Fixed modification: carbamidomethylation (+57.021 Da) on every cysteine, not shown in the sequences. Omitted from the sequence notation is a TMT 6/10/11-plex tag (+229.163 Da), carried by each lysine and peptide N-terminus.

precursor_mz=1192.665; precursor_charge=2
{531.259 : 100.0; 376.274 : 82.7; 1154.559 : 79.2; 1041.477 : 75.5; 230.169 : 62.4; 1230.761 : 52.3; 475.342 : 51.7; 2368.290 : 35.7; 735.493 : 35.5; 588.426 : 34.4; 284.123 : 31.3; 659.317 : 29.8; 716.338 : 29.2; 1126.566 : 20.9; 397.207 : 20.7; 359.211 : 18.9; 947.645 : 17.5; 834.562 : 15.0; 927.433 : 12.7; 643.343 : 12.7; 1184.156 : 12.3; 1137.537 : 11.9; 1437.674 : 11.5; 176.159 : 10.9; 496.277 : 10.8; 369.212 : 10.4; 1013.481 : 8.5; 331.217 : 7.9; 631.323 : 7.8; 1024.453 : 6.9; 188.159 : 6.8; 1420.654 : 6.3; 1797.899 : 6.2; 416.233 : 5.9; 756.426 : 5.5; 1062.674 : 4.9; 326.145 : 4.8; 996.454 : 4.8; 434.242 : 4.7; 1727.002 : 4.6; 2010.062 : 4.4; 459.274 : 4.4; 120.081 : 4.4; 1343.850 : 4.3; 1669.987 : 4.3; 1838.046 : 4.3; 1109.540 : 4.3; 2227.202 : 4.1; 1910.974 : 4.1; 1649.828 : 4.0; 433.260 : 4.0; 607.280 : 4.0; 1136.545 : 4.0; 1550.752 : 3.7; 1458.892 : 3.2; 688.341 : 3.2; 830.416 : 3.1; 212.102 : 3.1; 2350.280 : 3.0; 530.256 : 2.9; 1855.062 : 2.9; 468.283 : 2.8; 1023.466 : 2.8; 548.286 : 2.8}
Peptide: EGDQGPNNIPADIVFIVK, 99%
Modifications: only the fixed ones | Formula: C102[13C]8H176N24[15N]2O32 | Calculated mass: 2383.3153 Da | Explained intensity: 86% | Backbone bonds with an ion: 15 of 17 | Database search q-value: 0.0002 | Organism: Nematostella vectensis | Precursor neutral mass: 2383.315 Da
Ions assigned:
Imm-F	120.081
PN internal	212.102
tag ion	230.169
PAD internal	284.123
PNN internal	326.145
a1+	331.217
b1+	359.211
y1+	376.274
IPAD internal	397.207
b2+	416.233
y2+	475.342
PADIV internal	496.277
b3+	531.259
y3+	588.426
a4+	631.323
PADIVF internal	643.343
b4+	659.317
a5+	688.341
b5+	716.338
y4+	735.493
y5+	834.562
b7+	927.433
y6+	947.645
a8+	1013.481
b8-H2O+	1023.466
b8-NH3+	1024.453
b8+	1041.477
y7+	1062.674
a9+	1126.566
b9-H2O+	1136.545
b9-NH3+	1137.537
b9+	1154.559
precursor-NH3++	1184.156
y9+	1230.761
y10+	1343.850
b12-NH3+	1420.654
b12+	1437.674
b13+	1550.752
b14+	1649.828

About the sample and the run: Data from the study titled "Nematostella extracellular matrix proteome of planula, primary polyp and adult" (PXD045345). The sample was obtained from Nematostella vectensis. Conditions of this sample: material: decellularized mesoglea (extracellular matrix). The protease here was trypsin. Mass spectrometer used: Q Exactive.